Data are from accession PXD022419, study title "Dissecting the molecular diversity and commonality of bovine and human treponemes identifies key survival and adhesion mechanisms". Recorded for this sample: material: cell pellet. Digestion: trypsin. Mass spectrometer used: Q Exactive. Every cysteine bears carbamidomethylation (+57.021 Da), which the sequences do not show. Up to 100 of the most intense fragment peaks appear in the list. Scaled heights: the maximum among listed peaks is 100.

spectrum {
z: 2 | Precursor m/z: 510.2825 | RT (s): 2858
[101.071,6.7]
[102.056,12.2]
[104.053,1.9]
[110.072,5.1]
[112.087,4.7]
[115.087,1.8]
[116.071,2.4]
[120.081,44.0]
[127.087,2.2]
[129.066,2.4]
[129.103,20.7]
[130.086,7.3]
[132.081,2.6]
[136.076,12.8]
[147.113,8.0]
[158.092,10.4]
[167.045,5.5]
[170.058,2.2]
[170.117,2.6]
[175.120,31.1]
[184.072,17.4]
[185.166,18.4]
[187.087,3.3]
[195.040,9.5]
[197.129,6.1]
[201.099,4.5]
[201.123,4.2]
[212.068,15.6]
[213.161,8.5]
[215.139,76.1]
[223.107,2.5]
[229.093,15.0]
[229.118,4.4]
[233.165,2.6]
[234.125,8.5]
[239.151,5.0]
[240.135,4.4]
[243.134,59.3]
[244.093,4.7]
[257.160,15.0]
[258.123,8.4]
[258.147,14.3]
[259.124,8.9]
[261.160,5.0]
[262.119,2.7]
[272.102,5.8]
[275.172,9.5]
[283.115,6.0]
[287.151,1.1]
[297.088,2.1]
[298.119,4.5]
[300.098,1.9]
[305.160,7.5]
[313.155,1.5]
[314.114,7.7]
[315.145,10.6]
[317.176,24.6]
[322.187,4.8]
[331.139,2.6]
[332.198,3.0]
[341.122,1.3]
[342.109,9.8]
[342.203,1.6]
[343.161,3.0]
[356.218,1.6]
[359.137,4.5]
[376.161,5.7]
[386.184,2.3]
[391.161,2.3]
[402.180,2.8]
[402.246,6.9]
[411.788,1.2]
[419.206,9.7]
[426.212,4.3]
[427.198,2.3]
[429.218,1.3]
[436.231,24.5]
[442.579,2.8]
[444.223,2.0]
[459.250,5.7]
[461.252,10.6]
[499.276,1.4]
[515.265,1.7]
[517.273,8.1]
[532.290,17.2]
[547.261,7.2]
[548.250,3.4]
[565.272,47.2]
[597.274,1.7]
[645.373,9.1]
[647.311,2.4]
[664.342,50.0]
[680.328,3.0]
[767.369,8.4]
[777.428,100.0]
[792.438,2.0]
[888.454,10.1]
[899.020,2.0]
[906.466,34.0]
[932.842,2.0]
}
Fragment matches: 175.12 is y1; 322.19 is y2; 436.23 is y3; 565.27 is y4; 664.34 is y5; 777.43 is y6; 906.47 is y7; 243.13 is b2; 356.22 is b3; 158.09 is y1-NH3; 305.16 is y2-NH3; 419.21 is y3-NH3; 547.26 is y4-H2O; 548.25 is y4-NH3; 647.31 is y5-NH3; 888.45 is y7-H2O; 215.14 is a2; 185.17 is internal LV-CO; 201.12 is internal VE-CO; 213.16 is internal LV; 229.12 is internal VE; 234.13 is internal NF-CO; 244.09 is internal EN; 262.12 is internal NF; 342.20 is internal ELV; 343.16 is internal VEN; 391.16 is internal ENF; 102.06 is immonium E; 112.09 is immonium R-NH3; 120.08 is immonium F
Peptide candidates:
  IELVENFR	uncertain, 50%
  IEIVENFR	uncertain, 50%
Observed mass: 1018.550 Da
Likely interfering peptide: NNFLAWQK [z=2] - 147.11 is y1; 229.09 is b2; 275.17 is y2; 376.16 is b3; 461.25 is y3; 532.29 is y4; 645.37 is y5; 792.44 is y6